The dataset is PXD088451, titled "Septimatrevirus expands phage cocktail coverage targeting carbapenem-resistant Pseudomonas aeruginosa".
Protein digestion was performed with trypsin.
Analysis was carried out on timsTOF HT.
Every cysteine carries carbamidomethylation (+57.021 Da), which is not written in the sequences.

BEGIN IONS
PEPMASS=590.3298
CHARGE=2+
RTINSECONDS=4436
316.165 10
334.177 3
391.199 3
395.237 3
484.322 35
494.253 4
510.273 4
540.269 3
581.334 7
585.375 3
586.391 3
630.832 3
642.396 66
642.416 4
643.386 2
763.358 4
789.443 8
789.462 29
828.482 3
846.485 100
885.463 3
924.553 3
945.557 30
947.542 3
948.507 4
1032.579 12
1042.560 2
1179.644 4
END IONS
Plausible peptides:
1. FSVGFGTPLVR, 99%
Modified residues: none
Molecular formula: C56H86N14O14
Intensity explained: 85%
Backbone bonds with an ion: 7 of 10
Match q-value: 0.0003
Precursor neutral mass: 1178.645 Da
Annotated peaks: y4 at 484.32, y5 at 585.38, y6 at 642.40, y7 at 789.46, y7^2 at 395.24, y8 at 846.49, y9 at 945.56, y10 at 1032.58, b3 at 334.18, b4 at 391.20, y8-H2O at 828.48, b3-H2O at 316.17, p-H2O^2 at 581.33